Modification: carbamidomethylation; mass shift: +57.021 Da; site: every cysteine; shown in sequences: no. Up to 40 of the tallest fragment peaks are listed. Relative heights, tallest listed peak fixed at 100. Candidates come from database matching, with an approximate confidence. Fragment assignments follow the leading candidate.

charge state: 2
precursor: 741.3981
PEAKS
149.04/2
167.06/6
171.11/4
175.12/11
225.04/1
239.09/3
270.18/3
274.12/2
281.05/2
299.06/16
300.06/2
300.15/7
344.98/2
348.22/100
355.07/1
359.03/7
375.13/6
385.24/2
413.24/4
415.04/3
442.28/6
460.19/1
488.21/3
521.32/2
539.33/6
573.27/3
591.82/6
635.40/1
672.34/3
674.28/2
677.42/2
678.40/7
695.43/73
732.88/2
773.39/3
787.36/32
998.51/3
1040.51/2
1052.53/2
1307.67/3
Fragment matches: b2 at 171.11, y1 at 175.12, int LC at 274.12, b3 at 300.15, y6(2+) at 348.22, int CVD at 375.13, a4 at 385.24, b4 at 413.24, y4 at 442.28, int GELC at 460.19, int LCVD at 488.21, int PRPAV at 521.32, b5 at 573.27, y10(2+) at 591.82, b6 at 672.34, y6-17 at 678.40, y6 at 695.43, p-17(2+) at 732.88, b7 at 787.36, b9 at 1040.51, y9-17 at 1052.53, b12 at 1307.67
Proposed sequence: LGELCVDPRPAVR
Confidence: near certain
Not ruled out: none in contention
PTMs: only the fixed ones
Theoretical neutral mass: 1480.7820 Da
Mass error: -0.3 ppm
Protein: Protein MON2 homolog (MON2, Q7Z3U7)
Residues: 1029-1041
Protein's organism: Homo sapiens
Measured neutral mass: 1480.782 Da

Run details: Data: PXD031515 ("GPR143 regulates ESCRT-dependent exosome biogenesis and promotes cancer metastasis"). This one is from Homo sapiens. The data come from Q Exactive.